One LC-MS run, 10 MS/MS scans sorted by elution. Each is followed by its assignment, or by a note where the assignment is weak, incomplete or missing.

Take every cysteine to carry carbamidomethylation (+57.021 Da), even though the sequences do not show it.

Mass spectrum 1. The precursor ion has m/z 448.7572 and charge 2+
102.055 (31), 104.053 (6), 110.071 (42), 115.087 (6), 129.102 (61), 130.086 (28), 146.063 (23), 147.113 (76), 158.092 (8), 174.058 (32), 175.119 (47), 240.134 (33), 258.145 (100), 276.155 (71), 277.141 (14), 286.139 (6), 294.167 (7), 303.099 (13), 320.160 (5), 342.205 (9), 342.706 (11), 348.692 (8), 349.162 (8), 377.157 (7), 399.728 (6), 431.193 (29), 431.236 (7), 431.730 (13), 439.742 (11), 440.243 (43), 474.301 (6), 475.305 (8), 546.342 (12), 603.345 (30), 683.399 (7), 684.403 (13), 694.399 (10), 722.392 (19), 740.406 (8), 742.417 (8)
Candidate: HRLVSER (0.60)
Measured neutral mass: 895.500 Da
Labelled peaks: y1 = 175.119, y5 = 603.345, b2 = 294.167, b6 = 722.392, y1-17 = 158.092, y6-17 = 742.417, b2-18 = 276.155, b2-17 = 277.141, a6 = 694.399, parent-17^2 = 440.243, immonium E = 102.055, immonium H = 110.071

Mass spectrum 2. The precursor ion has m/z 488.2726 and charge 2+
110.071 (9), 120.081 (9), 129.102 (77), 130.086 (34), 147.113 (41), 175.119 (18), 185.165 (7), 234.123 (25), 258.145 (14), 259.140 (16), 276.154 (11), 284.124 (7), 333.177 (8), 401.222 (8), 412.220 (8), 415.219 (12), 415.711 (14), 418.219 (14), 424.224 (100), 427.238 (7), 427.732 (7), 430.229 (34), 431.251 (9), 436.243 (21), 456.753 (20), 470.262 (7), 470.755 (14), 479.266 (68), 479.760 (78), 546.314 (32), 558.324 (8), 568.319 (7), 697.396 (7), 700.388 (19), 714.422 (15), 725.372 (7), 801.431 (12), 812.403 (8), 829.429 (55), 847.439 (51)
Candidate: NFRKPGEK (0.99)
Modifications: none; Mass error: +0.9 ppm; Share of listed intensity explained: 66%; Cleavages seen: 7 of 7; Measured neutral mass: 974.531 Da
Labelled peaks: y1 = 147.113, y2 = 276.154, y3 = 333.177, y4 = 430.229, y5 = 558.324, y6 = 714.422, y7^2 = 431.251, b3 = 418.219, b4 = 546.314, b6 = 700.388, b7 = 829.429, b7^2 = 415.219, y1-18 = 129.102, y1-17 = 130.086, y2-18 = 258.145, y4-18 = 412.220, y6-17 = 697.396, b7-17 = 812.403, a2 = 234.123, a7 = 801.431, parent-18^2 = 479.266, parent-17^2 = 479.760, int PGE = 284.124, immonium F = 120.081

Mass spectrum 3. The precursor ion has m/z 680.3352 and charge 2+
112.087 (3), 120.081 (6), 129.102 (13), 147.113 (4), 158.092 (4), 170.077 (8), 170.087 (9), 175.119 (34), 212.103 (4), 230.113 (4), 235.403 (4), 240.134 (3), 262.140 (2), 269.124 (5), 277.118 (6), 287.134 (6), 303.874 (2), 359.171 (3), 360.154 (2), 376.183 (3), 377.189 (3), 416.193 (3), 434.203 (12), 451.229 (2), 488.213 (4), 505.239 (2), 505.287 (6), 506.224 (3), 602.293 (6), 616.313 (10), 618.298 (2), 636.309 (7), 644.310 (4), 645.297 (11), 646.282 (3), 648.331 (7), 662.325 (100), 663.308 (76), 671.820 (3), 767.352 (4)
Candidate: KEIEM[Oxidation]HSINDK (0.90)
Modifications: oxidation on M5; Mass error: +4.3 ppm; Share of listed intensity explained: 10%; Cleavages seen: 3 of 10; Measured neutral mass: 1358.656 Da
Labelled peaks: y1 = 147.113, y2 = 262.140, y3 = 376.183, y1-18 = 129.102, b2-18 = 240.134, b6-17 = 767.352, parent-64^2 = 648.331, parent-17^2 = 671.820

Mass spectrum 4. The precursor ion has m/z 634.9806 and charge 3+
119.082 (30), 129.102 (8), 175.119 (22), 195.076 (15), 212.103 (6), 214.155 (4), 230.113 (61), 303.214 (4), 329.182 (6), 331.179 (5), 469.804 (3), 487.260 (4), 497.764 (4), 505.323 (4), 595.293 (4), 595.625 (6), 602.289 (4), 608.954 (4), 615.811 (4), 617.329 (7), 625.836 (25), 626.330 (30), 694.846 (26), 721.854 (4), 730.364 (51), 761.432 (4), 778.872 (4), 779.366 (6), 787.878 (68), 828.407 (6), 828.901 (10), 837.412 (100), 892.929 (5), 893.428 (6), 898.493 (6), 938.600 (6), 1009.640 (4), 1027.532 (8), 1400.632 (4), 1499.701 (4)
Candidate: TQVDAGTQESKRPQSDR (0.99)
Modifications: none; Mass error: +0.4 ppm; Share of listed intensity explained: 68%; Cleavages seen: 8 of 16; Measured neutral mass: 1901.920 Da
Labelled peaks: y1 = 175.119, y5 = 602.289, y8^2 = 487.260, y10^2 = 615.811, y12^2 = 694.846, y13^2 = 730.364, y14^2 = 787.878, y15^2 = 837.412, b2 = 230.113, b3 = 329.182, y13-17^2 = 721.854, y14-18^2 = 778.872, y14-17^2 = 779.366, y15-18^2 = 828.407, y15-17^2 = 828.901, y16-17^2 = 892.929, b2-18 = 212.103, y16-17^2+i = 893.428

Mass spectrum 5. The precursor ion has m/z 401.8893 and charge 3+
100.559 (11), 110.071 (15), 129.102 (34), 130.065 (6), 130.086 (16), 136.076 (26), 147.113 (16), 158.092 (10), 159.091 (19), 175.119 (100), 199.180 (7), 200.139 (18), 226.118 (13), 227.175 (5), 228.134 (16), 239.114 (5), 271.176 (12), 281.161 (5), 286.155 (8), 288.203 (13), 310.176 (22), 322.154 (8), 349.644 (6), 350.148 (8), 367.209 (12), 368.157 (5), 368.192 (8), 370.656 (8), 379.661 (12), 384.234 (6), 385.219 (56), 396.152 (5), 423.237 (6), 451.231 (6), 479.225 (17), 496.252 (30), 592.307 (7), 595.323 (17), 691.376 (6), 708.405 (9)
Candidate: KETHIVWYK (0.99)
Modifications: none; Mass error: +1.1 ppm; Share of listed intensity explained: 41%; Cleavages seen: 6 of 8; Measured neutral mass: 1202.646 Da
Labelled peaks: y1 = 147.113, y2 = 310.176, y4 = 595.323, y6^2 = 423.237, b4 = 496.252, b6 = 708.405, y1-18 = 129.102, y1-17 = 130.086, b4-17 = 479.225, b5-17 = 592.307, b6-17 = 691.376, int ETH-18 = 350.148, int ETH = 368.157, immonium H = 110.071, immonium Y = 136.076, immonium W = 159.091

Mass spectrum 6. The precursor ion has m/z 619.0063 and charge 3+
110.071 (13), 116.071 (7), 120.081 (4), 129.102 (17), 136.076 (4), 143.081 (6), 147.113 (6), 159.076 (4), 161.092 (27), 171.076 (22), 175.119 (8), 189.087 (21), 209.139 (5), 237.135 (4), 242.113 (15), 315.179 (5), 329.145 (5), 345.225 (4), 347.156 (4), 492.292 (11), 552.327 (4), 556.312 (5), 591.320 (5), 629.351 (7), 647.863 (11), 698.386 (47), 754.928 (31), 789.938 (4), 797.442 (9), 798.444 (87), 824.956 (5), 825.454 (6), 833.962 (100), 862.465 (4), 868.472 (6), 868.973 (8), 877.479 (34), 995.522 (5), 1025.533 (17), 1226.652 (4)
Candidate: TSASLTIRPMPAHFIGR (0.99)
Modifications: none; Mass error: +2.0 ppm; Share of listed intensity explained: 90%; Cleavages seen: 13 of 16; Measured neutral mass: 1853.997 Da
Labelled peaks: y1 = 175.119, y3 = 345.225, y4 = 492.292, y5 = 629.351, y5^2 = 315.179, y7 = 797.442, y9 = 1025.533, y10^2 = 591.320, y11^2 = 647.863, y12^2 = 698.386, y13^2 = 754.928, y14^2 = 798.444, y15^2 = 833.962, y15^3 = 556.312, y16^2 = 877.479, b2 = 189.087, b4 = 347.156, b12 = 1226.652, y14-17^2 = 789.938, y15-18^2 = 824.956, y15-17^2 = 825.454, y16-18^2 = 868.472, y16-17^2 = 868.973, b2-18 = 171.076, b3-18 = 242.113, b4-18 = 329.145, a2 = 161.092, int SA = 159.076, immonium H = 110.071, immonium F = 120.081

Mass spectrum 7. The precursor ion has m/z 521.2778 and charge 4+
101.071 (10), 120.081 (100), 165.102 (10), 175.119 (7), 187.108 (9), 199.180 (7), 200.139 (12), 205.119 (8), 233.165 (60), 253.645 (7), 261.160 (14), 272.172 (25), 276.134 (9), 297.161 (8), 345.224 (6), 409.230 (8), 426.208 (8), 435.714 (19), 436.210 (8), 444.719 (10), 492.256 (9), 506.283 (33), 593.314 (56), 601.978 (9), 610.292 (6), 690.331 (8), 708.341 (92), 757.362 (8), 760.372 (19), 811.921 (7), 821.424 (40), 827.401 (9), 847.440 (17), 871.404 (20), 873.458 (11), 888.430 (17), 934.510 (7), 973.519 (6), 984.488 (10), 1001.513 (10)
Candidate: LFQASRPSFNLLDSPHPR (0.99)
Modifications: none; Mass error: +0.7 ppm; Share of listed intensity explained: 70%; Cleavages seen: 11 of 17; Measured neutral mass: 2081.082 Da
Labelled peaks: y1 = 175.119, y2 = 272.172, y3 = 409.230, y3^2 = 205.119, y4 = 506.283, y4^2 = 253.645, y5 = 593.314, y5^2 = 297.161, y6 = 708.341, y7 = 821.424, y8 = 934.510, y14^2 = 811.921, y15^2 = 847.440, b2 = 261.160, y6-18 = 690.331, a2 = 233.165, int FQ = 276.134, immonium Q = 101.071, immonium F = 120.081

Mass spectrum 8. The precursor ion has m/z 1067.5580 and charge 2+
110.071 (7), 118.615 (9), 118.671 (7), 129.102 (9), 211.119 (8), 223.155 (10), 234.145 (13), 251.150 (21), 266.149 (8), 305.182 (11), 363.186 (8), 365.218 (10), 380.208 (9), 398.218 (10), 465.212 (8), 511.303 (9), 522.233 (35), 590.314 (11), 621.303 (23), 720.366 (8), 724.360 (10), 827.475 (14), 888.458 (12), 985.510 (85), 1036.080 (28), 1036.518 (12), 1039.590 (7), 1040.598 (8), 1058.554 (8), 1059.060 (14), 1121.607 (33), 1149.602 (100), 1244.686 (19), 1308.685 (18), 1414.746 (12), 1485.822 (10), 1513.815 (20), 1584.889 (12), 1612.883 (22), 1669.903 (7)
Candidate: ARPYLFSNSLPPAVVGCASK (0.90)
Modifications: only the fixed ones; Mass error: -1.2 ppm; Share of listed intensity explained: 70%; Cleavages seen: 9 of 19; Measured neutral mass: 2133.101 Da
Labelled peaks: y2 = 234.145, y3 = 305.182, y4 = 465.212, y5 = 522.233, y6 = 621.303, y7 = 720.366, y9 = 888.458, y10 = 985.510, b9 = 1036.518, b10 = 1149.602, b13 = 1414.746, b14 = 1513.815, b15 = 1612.883, b16 = 1669.903, y1-18 = 129.102, b2-17 = 211.119, a10 = 1121.607, a14 = 1485.822, a15 = 1584.889, parent-18^2 = 1058.554, int PPA = 266.149, int PPAV = 365.218, parent-18^2+i = 1059.060

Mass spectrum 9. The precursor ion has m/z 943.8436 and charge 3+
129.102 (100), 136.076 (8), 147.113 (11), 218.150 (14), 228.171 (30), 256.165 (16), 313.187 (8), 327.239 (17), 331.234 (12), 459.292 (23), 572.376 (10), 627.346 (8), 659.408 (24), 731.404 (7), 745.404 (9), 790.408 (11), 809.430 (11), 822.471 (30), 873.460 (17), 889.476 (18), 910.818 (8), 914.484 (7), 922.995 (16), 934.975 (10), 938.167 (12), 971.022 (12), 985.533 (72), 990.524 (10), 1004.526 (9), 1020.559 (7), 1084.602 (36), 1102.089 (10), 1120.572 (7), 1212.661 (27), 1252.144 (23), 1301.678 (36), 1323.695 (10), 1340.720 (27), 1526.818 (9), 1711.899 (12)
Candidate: VKVGNEYVTKGQSVQQVYYSIGALAK (0.99)
Modifications: none; Mass error: +0.6 ppm; Share of listed intensity explained: 98%; Cleavages seen: 20 of 25; Measured neutral mass: 2828.509 Da
Labelled peaks: y1 = 147.113, y2 = 218.150, y3 = 331.234, y5 = 459.292, y6 = 572.376, y7 = 659.408, y8 = 822.471, y9 = 985.533, y10 = 1084.602, y11 = 1212.661, y12 = 1340.720, y14 = 1526.818, y16 = 1711.899, y18^2 = 971.022, y19^2 = 1020.559, y20^2 = 1102.089, y23^2 = 1252.144, y24^2 = 1301.678, y25^3 = 910.818, b2 = 228.171, b3 = 327.239, b6 = 627.346, b7 = 790.408, b8 = 889.476, b9 = 990.524, b14^2 = 745.404, b15^2 = 809.430, b16^2 = 873.460, b17^2 = 922.995, b18^2 = 1004.526, y1-18 = 129.102, y12-17 = 1323.695, b17-17^2 = 914.484, b20-18^2 = 1120.572, parent-17^3 = 938.167, int ALA = 256.165, int GALA = 313.187, immonium Y = 136.076

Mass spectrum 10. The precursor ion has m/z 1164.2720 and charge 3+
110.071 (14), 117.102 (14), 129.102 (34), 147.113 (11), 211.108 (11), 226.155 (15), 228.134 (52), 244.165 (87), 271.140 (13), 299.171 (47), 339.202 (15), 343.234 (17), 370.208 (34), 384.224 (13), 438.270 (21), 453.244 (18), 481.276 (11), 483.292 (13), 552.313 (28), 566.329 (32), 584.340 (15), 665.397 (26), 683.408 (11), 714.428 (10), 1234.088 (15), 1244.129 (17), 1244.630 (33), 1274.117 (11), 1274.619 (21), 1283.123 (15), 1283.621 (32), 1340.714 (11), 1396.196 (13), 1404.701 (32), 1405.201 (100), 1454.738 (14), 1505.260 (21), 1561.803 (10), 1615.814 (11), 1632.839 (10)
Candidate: VQAALTVPSHPYGITLLNCDGHSMTLGWKVPK (0.90)
Modifications: only the fixed ones; Mass error: +1.2 ppm; Share of listed intensity explained: 72%; Cleavages seen: 12 of 31; Measured neutral mass: 3489.794 Da
Labelled peaks: y1 = 147.113, y2 = 244.165, y3 = 343.234, y6 = 714.428, y12 = 1340.714, y22^2 = 1244.129, y25^2 = 1404.701, b2 = 228.134, b3 = 299.171, b4 = 370.208, b5 = 483.292, b6 = 584.340, b7 = 683.408, y1-18 = 129.102, y2-18 = 226.155, y25-17^2 = 1396.196, b2-17 = 211.108, b6-18 = 566.329, b7-18 = 665.397, b30-17^2 = 1615.814, int QAA = 271.140, int QAAL = 384.224, immonium H = 110.071, y22^2+i = 1244.630, y25^2+i = 1405.201

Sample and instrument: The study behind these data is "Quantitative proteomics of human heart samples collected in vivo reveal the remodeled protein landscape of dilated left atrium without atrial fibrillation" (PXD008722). The sample derives from Homo sapiens. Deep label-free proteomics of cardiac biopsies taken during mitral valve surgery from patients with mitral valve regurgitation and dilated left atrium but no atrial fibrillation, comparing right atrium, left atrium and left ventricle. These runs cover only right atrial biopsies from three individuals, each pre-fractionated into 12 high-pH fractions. Peptides were generated by digestion with trypsin. Tandem mass spectra were obtained on Q Exactive by means of HCD fragmentation.